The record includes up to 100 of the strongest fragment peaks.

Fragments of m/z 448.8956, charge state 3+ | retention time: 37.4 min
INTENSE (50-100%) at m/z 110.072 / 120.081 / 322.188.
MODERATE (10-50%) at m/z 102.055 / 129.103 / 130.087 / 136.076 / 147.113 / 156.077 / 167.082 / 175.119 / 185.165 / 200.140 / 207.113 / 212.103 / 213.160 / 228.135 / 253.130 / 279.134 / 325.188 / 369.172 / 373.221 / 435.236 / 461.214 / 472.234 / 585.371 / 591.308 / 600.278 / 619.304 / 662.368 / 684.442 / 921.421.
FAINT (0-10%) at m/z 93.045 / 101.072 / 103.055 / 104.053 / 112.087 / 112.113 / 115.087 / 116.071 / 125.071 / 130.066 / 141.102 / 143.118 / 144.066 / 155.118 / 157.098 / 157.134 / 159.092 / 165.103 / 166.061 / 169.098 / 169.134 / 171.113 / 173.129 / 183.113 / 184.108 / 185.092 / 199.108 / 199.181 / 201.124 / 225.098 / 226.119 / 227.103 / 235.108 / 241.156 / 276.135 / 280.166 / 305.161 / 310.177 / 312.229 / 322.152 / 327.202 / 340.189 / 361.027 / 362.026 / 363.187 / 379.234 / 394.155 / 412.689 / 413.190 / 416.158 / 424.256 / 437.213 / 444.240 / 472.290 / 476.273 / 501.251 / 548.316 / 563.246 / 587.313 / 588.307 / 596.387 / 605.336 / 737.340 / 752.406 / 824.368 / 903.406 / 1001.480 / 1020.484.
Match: PNLVPSHYDFR [confident]
Mods: none
Calculated mass: 1343.6622 Da
Backbone bonds with an ion: 9 of 10
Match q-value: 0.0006
Stretches of unproven order: P1-N2
Fragment assignments: 110.072 [immonium H]; 112.087 [immonium R-NH3]; 120.081 [immonium F]; 136.076 [immonium Y]; 157.098 [int PS-CO]; 167.082 [int PS-H2O]; 175.119 [y1]; 184.108 [a2]; 185.092 [int PS]; 185.165 [int LV-CO]; 200.140 [int NL-CO]; 212.103 [b2]; 213.160 [int LV]; 225.098 [int SH]; 228.135 [int NL]; 305.161 [y2-NH3]; 322.152 [int PSH]; 322.188 [y2]; 325.188 [b3]; 327.202 [int NLV]; 369.172 [y5^2+]; 412.689 [y6^2+]; 416.158 [int HYD]; 424.256 [b4]; 437.213 [y3]; 461.214 [y7^2+]; 591.308 [b6-NH3]; 600.278 [y4]; 737.340 [y5]; 824.368 [y6]; 903.406 [y7-H2O]; 921.421 [y7]; 1020.484 [y8]

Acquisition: Protease used: trypsin. Fragmentation was carried out by HCD.